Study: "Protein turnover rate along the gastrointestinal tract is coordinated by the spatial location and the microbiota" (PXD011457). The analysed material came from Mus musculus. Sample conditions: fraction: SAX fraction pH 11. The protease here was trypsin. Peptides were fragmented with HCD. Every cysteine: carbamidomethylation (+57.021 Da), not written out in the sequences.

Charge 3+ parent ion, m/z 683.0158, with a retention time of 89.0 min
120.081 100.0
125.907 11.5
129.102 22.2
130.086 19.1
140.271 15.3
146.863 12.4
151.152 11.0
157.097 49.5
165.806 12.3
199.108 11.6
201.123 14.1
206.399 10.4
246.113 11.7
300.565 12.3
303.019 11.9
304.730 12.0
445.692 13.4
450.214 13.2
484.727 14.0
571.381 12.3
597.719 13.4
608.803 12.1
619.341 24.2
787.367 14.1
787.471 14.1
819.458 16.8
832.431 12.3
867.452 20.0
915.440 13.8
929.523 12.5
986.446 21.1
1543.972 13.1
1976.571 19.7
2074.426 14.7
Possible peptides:
1. SPEASRTQEIESLASSVGAK, 0.90
Formula: C84H143N25O34; Matched intensity: 35%; Protein's organism: Mus musculus
Annotation: y1-H2O (129.102) | y1-NH3 (130.086) | a2 (157.097) | y2-NH3 (201.123) | b9-H2O²⁺ (484.727) | y7 (619.341) | y9 (819.458) | y17²⁺ (867.452) | b18²⁺ (915.440) | b9 (986.446)